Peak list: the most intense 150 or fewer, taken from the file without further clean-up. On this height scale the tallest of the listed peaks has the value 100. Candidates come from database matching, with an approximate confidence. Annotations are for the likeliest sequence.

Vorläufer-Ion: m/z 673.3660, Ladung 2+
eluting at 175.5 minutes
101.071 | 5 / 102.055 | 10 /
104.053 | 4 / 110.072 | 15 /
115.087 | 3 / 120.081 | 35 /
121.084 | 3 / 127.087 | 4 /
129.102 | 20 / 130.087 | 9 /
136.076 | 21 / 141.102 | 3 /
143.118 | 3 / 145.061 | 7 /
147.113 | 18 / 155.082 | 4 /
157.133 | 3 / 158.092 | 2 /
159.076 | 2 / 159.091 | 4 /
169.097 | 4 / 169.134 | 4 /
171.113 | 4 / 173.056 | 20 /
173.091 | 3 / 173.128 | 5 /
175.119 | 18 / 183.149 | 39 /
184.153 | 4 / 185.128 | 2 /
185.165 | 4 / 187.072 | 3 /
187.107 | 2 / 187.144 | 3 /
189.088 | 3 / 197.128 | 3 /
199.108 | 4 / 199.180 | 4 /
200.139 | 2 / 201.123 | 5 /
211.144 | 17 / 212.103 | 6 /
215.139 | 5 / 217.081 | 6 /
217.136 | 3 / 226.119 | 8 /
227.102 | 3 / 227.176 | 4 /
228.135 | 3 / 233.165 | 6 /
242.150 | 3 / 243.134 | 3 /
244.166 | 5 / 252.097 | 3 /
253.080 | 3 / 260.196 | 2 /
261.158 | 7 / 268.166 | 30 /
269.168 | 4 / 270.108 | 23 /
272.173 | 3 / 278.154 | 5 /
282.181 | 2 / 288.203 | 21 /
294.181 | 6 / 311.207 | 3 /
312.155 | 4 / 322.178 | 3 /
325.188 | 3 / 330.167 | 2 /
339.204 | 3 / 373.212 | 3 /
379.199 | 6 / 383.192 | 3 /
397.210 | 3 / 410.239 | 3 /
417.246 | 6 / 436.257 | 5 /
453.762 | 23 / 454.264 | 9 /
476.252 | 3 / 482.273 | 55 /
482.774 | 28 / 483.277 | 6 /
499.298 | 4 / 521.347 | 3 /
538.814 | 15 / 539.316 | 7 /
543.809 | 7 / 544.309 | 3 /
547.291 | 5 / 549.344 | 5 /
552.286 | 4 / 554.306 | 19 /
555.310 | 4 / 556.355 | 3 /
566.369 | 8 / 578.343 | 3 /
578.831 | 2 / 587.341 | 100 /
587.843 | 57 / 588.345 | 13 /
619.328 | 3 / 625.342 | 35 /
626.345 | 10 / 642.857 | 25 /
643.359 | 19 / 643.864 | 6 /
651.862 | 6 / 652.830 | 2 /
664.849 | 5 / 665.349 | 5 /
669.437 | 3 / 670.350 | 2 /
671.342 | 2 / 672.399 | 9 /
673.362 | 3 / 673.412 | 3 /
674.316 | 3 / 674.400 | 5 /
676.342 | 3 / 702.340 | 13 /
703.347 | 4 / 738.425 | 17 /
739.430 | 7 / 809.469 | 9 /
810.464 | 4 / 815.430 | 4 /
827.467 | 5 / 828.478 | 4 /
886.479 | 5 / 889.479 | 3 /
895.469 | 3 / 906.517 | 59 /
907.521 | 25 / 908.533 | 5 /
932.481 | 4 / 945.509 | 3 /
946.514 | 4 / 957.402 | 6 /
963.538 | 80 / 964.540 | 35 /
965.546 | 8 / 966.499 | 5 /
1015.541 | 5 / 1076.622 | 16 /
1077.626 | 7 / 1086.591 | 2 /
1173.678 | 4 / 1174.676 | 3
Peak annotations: 102.055 -> immonium E | 110.072 -> immonium H | 127.087 -> int(GP-CO) | 141.102 -> int(PA-CO) | 143.118 -> int(LG-CO) | 145.061 -> a1 | 155.082 -> int(GP) | 157.133 -> int(AL-CO) | 158.092 -> y1-NH3 | 169.097 -> int(PA) | 171.113 -> int(LG) | 173.056 -> b1 | 175.119 -> y1 | 183.149 -> int(PL-CO) | 184.153 -> int(PL-CO)+i | 185.128 -> int(AL) | 211.144 -> int(PL) | 215.139 -> int(EL-CO) | 226.119 -> int(GPA) | 243.134 -> int(EL) | 252.097 -> b2-H2O | 268.166 -> int(PLG) | 269.168 -> int(PLG)+i | 270.108 -> b2 | 282.181 -> int(PAL) | 288.203 -> y2 | 339.204 -> int(LGPA) | 383.192 -> b3 | 417.246 -> y3 | 436.257 -> int(PLGPA) | 453.762 -> y8^2 | 454.264 -> y8^2+i | 482.273 -> y9^2 | 482.774 -> y9^2+i | 483.277 -> y9^2+2i | 538.814 -> y10^2 | 539.316 -> y10^2+i | 549.344 -> int(PLGPAL) | 554.306 -> y4 | 555.310 -> y4+i | 578.831 -> y11-NH3^2 | 587.341 -> y11^2 | 587.843 -> y11^2+i | 588.345 -> y11^2+2i | 625.342 -> y5 | 626.345 -> y5+i | 664.849 -> prec-NH3^2 | 665.349 -> prec-NH3^2+i | 673.362 -> prec^2 | 738.425 -> y6 | 739.430 -> y6+i | 809.469 -> y7 | 906.517 -> y8 | 907.521 -> y8+i | 946.514 -> y9-NH3 | 963.538 -> y9 | 964.540 -> y9+i | 965.546 -> y9+2i | 1076.622 -> y10 | 1077.626 -> y10+i | 1173.678 -> y11 | 1174.676 -> y11+i
Shortlist: {"(carb)-EPLGPALAHELR": "99%"}
PTMs: carbamylation on the N-terminus
Calculated mass: 1344.7150 Da
Precursor mass error: +1.8 ppm
Matched intensity: 67%
Protein match: Methanethiol oxidase (SELENBP1, Q13228)
Protein positions: 449-460

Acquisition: Origin (species): Homo sapiens. Sample conditions: material: cell line; strain: KURAMOCHI. Digestion enzyme: trypsin. Fragment ions were generated by HCD.